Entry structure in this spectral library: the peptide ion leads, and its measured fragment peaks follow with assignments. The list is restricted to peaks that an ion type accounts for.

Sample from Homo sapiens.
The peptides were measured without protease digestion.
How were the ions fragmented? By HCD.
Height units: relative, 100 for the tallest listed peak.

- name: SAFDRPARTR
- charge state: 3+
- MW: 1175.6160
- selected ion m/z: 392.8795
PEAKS
112.088(10) = imm. R-NH3
120.081(82) = imm. F
131.082(100) = a2
159.076(20) = b2
175.119(23) = y1
276.166(11) = y2
292.171(10) = y5-NH3(2+)
300.683(25) = y5(2+)
340.189(14) = y8(3+)
363.870(27) = y9(3+)
370.222(28) = y6-NH3(2+)
378.734(11) = y6(2+)
415.237(10) = y3-NH3
427.735(40) = y7-NH3(2+)
436.250(9) = y7(2+)
501.268(99) = y8-NH3(2+)
509.784(18) = y8(2+)
536.786(56) = y9-NH3(2+)
545.305(11) = y9(2+)
583.334(22) = y5-NH3
600.364(11) = y5
END
Assignment confidence: near certain

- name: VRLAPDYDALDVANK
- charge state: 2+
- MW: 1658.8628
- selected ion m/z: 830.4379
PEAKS
129.102(48) = y1-H2O
130.087(7) = y1-NH3
147.114(15) = y1
239.152(13) = b2-NH3
243.145(8) = y2-H2O
244.129(25) = y2-NH3
261.154(28) = y2
315.167(7) = y3-NH3
332.196(16) = y3
352.234(7) = b3-NH3
440.300(20) = b4
465.740(19) = b8(2+)
546.296(7) = y5
652.379(33) = b6
930.467(34) = b8
1001.505(37) = b9
1114.603(9) = b10
1229.615(100) = b11
END
Assignment confidence: near certain

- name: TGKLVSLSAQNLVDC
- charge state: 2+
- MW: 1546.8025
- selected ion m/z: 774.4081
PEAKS
101.071(62) = imm. Q
237.054(34) = y2
287.172(36) = b3
400.257(100) = b4
401.179(67) = internal SAQN
499.327(92) = b5
586.355(66) = b6
699.441(97) = b7
786.484(78) = b8
857.514(77) = b9
985.572(60) = b10
1293.737(37) = b13-H2O
END
Assignment confidence: near certain

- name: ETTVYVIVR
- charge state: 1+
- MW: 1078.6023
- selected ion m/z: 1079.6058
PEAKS
136.077(16) = imm. Y
175.119(80) = y1
231.099(10) = b2
274.189(29) = y2
332.146(67) = b3
364.189(16) = internal TVY
387.274(11) = y3
413.204(100) = b4-H2O
431.213(98) = b4
465.239(17) = internal TTVY
566.290(22) = a5
576.273(32) = b5-H2O
594.282(48) = b5
675.345(20) = b6-H2O
748.472(21) = y6
950.583(17) = y8
1062.610(18) = parent-NH3
END
Assignment confidence: near certain